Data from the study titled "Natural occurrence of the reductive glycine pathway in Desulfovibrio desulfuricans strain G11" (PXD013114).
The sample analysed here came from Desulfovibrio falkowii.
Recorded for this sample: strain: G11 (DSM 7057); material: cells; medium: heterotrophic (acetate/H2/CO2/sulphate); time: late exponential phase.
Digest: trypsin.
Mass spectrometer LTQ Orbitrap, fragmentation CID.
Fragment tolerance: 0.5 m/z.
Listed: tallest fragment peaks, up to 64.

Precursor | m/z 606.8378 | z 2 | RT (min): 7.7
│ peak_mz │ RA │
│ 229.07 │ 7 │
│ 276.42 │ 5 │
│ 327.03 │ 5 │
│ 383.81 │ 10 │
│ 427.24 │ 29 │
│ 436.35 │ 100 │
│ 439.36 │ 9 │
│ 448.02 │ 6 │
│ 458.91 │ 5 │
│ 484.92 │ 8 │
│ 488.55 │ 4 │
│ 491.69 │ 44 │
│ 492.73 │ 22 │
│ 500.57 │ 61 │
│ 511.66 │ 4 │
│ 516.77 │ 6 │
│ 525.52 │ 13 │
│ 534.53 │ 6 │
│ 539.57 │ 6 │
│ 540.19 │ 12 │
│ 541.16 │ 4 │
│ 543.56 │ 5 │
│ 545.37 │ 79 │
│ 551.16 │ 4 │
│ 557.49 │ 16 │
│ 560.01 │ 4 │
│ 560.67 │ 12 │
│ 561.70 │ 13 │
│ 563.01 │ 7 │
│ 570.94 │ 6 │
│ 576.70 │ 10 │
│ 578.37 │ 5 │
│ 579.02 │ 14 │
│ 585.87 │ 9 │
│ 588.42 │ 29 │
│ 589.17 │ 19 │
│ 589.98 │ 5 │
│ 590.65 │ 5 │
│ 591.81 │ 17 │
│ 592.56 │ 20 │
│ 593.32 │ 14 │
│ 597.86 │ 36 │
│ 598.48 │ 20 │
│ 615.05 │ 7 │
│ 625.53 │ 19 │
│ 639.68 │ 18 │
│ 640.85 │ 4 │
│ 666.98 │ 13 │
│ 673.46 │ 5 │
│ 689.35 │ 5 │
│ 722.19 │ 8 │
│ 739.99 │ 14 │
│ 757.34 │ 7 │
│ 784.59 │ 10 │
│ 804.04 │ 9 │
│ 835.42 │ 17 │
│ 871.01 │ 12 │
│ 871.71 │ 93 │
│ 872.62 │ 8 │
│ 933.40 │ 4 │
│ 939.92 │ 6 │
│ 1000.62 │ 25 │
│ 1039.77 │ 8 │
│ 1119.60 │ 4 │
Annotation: 436.35 (y_8++) | 439.36 (b_4) | 488.55 (y_4) | 500.57 (y_9++) | 540.19 (b_5) | 541.16 (b_5 13C) | 545.37 (y_5) | 557.49 (y_10++) | 597.86 (precursor-H2O++) | 673.46 (y_6) | 871.71 (y_8) | 872.62 (y_8 13C) | 1000.62 (y_9)
Best match: VIEPTKGGQQR (0.99)
Intensity explained: 45%
Cleavages seen: 7 of 10
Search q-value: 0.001
Source protein: Transcription termination/antitermination protein NusG (nusG, A0ABQ0E653)
Protein positions: 58-68
Taxon: Desulfovibrio falkowii